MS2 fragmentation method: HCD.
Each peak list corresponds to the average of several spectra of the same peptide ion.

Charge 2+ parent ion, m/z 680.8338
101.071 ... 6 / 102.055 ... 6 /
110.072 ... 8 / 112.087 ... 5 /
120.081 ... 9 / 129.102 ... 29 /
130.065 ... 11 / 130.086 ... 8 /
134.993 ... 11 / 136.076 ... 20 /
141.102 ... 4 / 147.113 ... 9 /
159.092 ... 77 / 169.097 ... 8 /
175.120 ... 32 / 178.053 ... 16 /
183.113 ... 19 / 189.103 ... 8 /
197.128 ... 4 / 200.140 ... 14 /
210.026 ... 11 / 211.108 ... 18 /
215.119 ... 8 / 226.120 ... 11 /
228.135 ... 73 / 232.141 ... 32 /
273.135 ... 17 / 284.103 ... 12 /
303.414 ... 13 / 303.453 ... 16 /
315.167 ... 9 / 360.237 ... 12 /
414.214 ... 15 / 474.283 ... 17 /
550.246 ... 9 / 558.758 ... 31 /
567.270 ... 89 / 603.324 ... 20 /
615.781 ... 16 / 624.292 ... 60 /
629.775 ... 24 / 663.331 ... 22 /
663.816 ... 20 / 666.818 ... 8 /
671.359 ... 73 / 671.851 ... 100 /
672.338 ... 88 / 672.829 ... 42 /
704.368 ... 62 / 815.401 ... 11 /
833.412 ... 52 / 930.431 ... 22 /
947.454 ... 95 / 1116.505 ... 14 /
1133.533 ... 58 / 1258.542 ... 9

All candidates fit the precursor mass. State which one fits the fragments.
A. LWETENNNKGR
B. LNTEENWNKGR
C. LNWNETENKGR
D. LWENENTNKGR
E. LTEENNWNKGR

C, namely LNWNETENKGR. Per candidate, the matched b and y ions number 5 for A, 8 for B, 13 for C, 5 for D and 5 for E.

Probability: 0.99
Assigned peaks: y1 (175.12) | y2 (232.14) | y3 (360.24) | y4 (474.28) | y5 (603.32) | y6 (704.37) | y7 (833.41) | y8 (947.45) | y9 (1133.53) | y9++ (567.27) | y10++ (624.29) | b2 (228.14) | b3 (414.21) | y7-H2O (815.40) | y8-NH3 (930.43) | y9-NH3 (1116.51) | y9-NH3++ (558.76) | y10-NH3++ (615.78) | b2-NH3 (211.11) | a2 (200.14) | Imm-E (102.06) | Imm-R-NH3 (112.09) | Imm-W (159.09)